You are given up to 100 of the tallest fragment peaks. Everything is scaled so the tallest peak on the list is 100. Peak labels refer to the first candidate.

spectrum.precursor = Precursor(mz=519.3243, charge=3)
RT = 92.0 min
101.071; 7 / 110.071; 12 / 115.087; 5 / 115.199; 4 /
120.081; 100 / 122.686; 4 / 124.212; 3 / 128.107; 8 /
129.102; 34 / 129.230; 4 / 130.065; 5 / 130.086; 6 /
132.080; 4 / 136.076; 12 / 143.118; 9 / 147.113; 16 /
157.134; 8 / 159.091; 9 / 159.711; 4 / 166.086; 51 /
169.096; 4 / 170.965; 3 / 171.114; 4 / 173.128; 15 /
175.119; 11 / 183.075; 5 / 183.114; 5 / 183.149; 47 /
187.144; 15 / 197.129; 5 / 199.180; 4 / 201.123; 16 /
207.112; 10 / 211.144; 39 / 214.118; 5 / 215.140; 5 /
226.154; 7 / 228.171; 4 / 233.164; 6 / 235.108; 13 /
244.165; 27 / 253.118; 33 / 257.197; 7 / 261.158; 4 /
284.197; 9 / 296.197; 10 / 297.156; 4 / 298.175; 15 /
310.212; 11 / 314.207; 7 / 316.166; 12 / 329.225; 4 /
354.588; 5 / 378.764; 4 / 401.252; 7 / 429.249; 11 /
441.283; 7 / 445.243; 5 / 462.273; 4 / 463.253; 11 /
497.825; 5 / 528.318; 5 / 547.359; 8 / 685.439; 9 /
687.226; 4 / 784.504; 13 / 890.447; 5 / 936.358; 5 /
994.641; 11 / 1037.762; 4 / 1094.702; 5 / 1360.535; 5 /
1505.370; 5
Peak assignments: 166.086: y1 +F, 253.118: y2 +S, 463.253: y4 +PL, 257.197: b2 +KK, 129.102: b2^2, 685.439: b6, 784.504: b7 +V, 441.283: b8^2 +P, 994.641: b9 +I, 497.825: b9^2, 547.359: b10^2 +V, 235.108: y2-18, 445.243: y4-18, 298.175: PLS internal, 310.212: LVP internal, 316.166: PAF internal, 429.249: PAFL internal, 528.318: PAFLV internal, 120.081: immonium F
ID: KKPAFLVPIVPLSF
Confidence in the match: secure, 99%
Mods: none
Chemical formula: C79H126N16O16
Calculated mass: 1554.9538 Da
Precursor mass error: -1.7 ppm
Matched intensity: 44%
Backbone bonds with an ion: 8 of 13
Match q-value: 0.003
Protein match: Plasminogen receptor (KT) (PLGRKT, Q9HBL7)
Taxon: Homo sapiens
Observed mass: 1554.951 Da
Cleavage: one end was not made by the enzyme
Residues whose order the peaks leave open: P3-L6, P11-L12

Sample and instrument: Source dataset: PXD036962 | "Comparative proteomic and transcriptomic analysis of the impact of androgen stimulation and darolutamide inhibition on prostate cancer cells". Source species: Homo sapiens. The peptides result from digestion with trypsin. Instrument: Q Exactive Plus, HCD.